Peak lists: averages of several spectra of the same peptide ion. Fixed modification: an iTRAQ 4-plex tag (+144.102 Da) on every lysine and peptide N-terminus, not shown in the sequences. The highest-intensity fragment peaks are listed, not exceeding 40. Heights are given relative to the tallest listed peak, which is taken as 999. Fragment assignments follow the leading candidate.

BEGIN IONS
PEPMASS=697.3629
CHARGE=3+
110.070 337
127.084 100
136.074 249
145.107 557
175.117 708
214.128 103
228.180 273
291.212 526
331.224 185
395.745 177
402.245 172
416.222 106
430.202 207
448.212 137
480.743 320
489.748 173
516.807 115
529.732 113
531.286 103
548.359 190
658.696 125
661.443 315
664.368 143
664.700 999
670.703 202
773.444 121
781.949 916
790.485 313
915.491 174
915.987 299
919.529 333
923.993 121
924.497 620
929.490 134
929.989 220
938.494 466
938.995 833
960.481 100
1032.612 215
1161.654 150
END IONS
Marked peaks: y(1) at 175.117, y(3) at 548.359, y(4) at 661.443, y(4)++ at 331.224, y(5) at 790.485, y(5)++ at 395.745, y(6) at 919.529, y(7) at 1032.612, y(7)++ at 516.807, y(8) at 1161.654, y(10)++ at 781.949, b(6)++ at 529.732, b(3)-H3PO4 at 430.202, b(5)-H3PO4++ at 416.222, b(6)-H3PO4 at 960.481, b(6)-H3PO4++ at 480.743, prec-H3PO4+++ at 664.700, int KE at 402.245, int KEE at 531.286, cleaved tag at 145.107
Rank 1: S(+79.97)TDKEEIEELTKR
Chance of being right: 90%
Other contenders: ST(+79.97)DKEEIEELTKR, probability 10%
Too few site-determining ions to place the modification firmly.
Modified residues: phosphorylation on S1 | Elemental formula: C77[13C]9H149N21[15N]3O33P | Monoisotopic mass: 2089.0670 Da | Share of listed intensity explained: 54% | Bond coverage: 8 of 12

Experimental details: This sample is of Plasmodium falciparum origin. The spectra were recorded with HCD fragmentation.